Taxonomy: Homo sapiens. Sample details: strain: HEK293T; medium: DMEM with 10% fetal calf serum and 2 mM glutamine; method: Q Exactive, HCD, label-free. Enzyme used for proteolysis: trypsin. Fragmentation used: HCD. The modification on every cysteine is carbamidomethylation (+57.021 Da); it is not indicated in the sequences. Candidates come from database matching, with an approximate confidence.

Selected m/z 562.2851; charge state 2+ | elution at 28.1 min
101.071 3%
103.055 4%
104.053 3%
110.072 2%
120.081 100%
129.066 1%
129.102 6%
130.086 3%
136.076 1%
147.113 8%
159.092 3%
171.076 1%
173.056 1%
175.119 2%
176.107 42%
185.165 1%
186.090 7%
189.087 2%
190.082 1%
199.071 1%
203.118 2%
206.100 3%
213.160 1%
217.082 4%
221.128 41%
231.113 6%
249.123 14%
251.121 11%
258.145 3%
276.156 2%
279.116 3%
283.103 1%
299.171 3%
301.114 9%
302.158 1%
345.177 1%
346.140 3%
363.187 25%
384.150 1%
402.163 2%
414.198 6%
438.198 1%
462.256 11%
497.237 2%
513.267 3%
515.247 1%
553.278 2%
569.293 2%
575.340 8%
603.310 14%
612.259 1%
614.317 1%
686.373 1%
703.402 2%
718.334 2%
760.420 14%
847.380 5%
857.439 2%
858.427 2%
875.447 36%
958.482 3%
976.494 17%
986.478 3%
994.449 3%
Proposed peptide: FTDGQLVSQ[+0.9840]K (confident)
PTMs: deamidation on Q9
Chemical formula: C49H78N12O18
Error: -0.1 ppm
Neutral mass: 1122.556 Da
Stretches of unproven order: none
Labelled peaks:
101.071: Imm-Q
120.081: Imm-F
129.102: y1-H2O
130.086: y1-NH3
147.113: y1
173.056: int. DG
185.165: int. LV-CO
189.087: int. TD-CO
199.071: int. TD-H2O
213.160: int. LV
217.082: int. TD
221.128: a2
231.113: b2-H2O
249.123: b2
258.145: y2-H2O
276.156: y2
299.171: int. GQL
301.114: int. DGQ
345.177: y3-H2O
346.140: b3-H2O
363.187: y3
402.163: int. TDGQ
414.198: int. DGQL
462.256: y4
553.278: precursor-H2O++
575.340: y5
686.373: y6-NH3
703.402: y6
760.420: y7
857.439: y8-H2O
858.427: y8-NH3
875.447: y8
958.482: y9-H2O
976.494: y9